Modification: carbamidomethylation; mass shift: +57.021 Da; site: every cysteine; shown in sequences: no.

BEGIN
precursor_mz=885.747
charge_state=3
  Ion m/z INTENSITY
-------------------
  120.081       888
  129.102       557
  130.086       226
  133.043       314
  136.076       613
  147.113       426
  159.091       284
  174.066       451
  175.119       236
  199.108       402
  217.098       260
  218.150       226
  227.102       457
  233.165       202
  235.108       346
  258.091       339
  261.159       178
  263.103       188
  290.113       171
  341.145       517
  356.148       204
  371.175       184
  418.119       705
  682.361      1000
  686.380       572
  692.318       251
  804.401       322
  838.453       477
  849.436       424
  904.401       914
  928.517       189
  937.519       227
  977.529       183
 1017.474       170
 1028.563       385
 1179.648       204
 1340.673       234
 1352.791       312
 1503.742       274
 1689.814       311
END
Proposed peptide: FDPENYSIWYAEYKYPEELAK, fairly confident
Calculated mass: 2654.2217 Da | Share of listed intensity explained: 40% | Residues whose order the peaks leave open: F1-D2, P3-I8, A11-Y13, Y15-L19
Peak annotations:
120.081 Imm-F
136.076 Imm-Y
129.102 y1-H2O
341.145 PEN internal
147.113 y1
849.436 y7
235.108 a2
1689.814 y13
159.091 Imm-W
1503.742 y12
1340.673 y11
130.086 y1-NH3
218.150 y2
356.148 PEE internal
263.103 b2
977.529 y8

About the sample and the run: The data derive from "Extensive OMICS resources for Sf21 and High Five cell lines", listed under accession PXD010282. Organisms in this study: Spodoptera frugiperda and Trichoplusia ni. Conditions of this sample: strain: Sf21; material: cells; extract: tryptic peptides, high pH reversed-phase prefractionated; method: MaxQuant Andromeda peak list, HCD FTMS. Protease: trypsin. The peak lists were processed by MaxQuant, which moves fragments of known charge to their 1+ m/z.